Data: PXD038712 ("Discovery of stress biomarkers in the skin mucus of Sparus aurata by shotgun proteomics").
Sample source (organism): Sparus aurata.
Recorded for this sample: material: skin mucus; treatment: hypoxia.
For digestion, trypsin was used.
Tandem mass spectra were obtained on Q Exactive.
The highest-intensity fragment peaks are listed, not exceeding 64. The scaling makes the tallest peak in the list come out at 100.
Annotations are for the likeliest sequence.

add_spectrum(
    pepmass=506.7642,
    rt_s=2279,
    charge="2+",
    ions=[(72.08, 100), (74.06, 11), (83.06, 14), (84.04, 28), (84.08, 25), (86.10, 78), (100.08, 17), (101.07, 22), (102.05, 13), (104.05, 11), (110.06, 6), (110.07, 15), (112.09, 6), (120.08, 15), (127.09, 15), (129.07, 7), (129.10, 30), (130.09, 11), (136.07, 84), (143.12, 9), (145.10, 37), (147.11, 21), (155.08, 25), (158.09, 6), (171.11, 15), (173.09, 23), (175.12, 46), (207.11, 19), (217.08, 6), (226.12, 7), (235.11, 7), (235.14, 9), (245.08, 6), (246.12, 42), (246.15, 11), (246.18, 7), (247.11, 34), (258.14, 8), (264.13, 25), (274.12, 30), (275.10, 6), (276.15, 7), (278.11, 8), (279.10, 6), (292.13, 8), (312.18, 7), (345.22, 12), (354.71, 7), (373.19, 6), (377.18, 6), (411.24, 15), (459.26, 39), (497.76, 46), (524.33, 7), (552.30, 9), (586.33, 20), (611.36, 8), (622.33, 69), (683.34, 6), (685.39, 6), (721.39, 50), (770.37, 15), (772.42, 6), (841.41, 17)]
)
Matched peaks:
* 175.12 = y1 +R
* 246.15 = y2 +A
* 345.22 = y3 +V
* 459.26 = y4 +N
* 622.33 = y5 +Y
* 721.39 = y6 +V
* 292.13 = b2 +QY
* 158.09 = y1-NH3
* 274.12 = b2-H2O
* 275.10 = b2-NH3
* 373.19 = b3-H2O
* 101.07 = a1
* 264.13 = a2
* 497.76 = p-H2O++
* 143.12 = VA-CO internal
* 171.11 = VA internal
* 278.11 = YN internal
* 377.18 = VYN internal
* 72.08 = imm(V)
* 84.04 = imm(Q-NH3)
* 112.09 = imm(R-NH3)
* 136.07 = imm(Y)
Sequence: QYVYNVAR
Confidence in the match: 99%
Not ruled out: nothing close
Molecular formula: C46H69N13O13 | Share of listed intensity explained: 49% | Bond coverage: 6 of 7 | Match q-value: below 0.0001 | Taxon: Sparus aurata